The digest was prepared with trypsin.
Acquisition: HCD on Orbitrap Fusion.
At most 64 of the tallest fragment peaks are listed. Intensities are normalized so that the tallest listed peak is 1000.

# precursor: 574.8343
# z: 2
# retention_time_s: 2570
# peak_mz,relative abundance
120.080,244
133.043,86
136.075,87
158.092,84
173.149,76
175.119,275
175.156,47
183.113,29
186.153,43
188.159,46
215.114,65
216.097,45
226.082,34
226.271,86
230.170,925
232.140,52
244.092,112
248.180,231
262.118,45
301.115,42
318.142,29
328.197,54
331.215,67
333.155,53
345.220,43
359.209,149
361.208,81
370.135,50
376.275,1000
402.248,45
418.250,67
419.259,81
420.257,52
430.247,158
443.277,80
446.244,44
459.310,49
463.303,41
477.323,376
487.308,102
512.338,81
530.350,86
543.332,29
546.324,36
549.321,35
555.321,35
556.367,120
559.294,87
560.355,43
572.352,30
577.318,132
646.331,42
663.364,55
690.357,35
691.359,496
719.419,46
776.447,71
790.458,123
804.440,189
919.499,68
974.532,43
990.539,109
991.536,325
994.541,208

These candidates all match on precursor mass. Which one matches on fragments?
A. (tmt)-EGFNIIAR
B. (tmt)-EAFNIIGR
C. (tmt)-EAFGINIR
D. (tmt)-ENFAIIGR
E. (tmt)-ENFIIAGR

Selected: B, (tmt)-EAFNIIGR. In terms of matched b and y ions, the counts are 4 for A, 12 for B, 9 for C, 8 for D and 5 for E.

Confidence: firm, 99%
Ions assigned: imm F (120.080); y1-17 (158.092); y1 (175.119); y2-17 (215.114); whole tag (230.170); y2 (232.140); y3-17 (328.197); a1 (331.215); int(AFN) (333.155); y3 (345.220); b1 (359.209); a2 (402.248); b2 (430.247); a3 (549.321); y5-17 (555.321); y5 (572.352); b3 (577.318); a4 (663.364); b4 (691.359); y6 (719.419); a5 (776.447); y7 (790.458); b5 (804.440); b7 (974.532)